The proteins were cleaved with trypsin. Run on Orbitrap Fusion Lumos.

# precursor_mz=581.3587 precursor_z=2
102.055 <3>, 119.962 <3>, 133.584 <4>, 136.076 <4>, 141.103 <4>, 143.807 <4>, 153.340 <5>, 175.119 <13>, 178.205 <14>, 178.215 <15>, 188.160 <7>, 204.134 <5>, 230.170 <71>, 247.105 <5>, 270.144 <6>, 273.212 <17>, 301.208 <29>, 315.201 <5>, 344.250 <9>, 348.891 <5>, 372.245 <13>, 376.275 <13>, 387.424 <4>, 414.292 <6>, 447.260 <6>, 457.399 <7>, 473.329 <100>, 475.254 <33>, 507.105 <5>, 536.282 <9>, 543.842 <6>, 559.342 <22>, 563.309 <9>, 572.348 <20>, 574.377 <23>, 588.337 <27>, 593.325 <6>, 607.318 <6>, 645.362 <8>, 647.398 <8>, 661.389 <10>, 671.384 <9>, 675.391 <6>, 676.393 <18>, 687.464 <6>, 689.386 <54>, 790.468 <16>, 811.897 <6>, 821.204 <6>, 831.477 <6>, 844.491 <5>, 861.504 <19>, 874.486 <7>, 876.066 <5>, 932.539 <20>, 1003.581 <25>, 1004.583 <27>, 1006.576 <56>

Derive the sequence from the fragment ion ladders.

Precursor neutral mass is 1160.703 Da (m/z 581.3587, charge state 2+).

The y-ion series, read from the C-terminus, with a start of 19.018 (water plus a proton):
y1 376.275: +357.257 = K(+229.16)
y2 473.329: +97.054 = P
y3 574.377: +101.048 = T
y4 687.464: +113.087 = L/I
y5 790.468: +103.004 = C
y6 861.504: +71.036 = A
MH+ minus the last y ion: 300.21 = A with the terminal +229.16

Start at 1.007 (a proton) and follow the b series from the N-terminus:
b1 301.208: +300.201 = A with the terminal +229.16
b2 372.245: +71.037 = A
b3 475.254: +103.009 = C
b4 588.337: +113.083 = L/I
b5 689.386: +101.049 = T
What remains between the final b ion and the whole peptide (MH+, less water)? 454.31 = a gap, perhaps K(+229.16) + P

The matching peptide is (+229.16)-AACLTPK(+229.16); 1160.699 Da is its calculated mass. The steps do not tell L from I, so the letters chosen there are not shown by the ladders.

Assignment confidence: 99%
Marked peaks: tag ion 230.17; a1 273.21; b1 301.21; a2 344.25; b2 372.25; y1 376.28; a3 447.26; y2 473.33; b3 475.25; parent-18(2+) 572.35; y3 574.38; b4 588.34; a5 661.39; y4 687.46; b5 689.39; y5 790.47; y6 861.50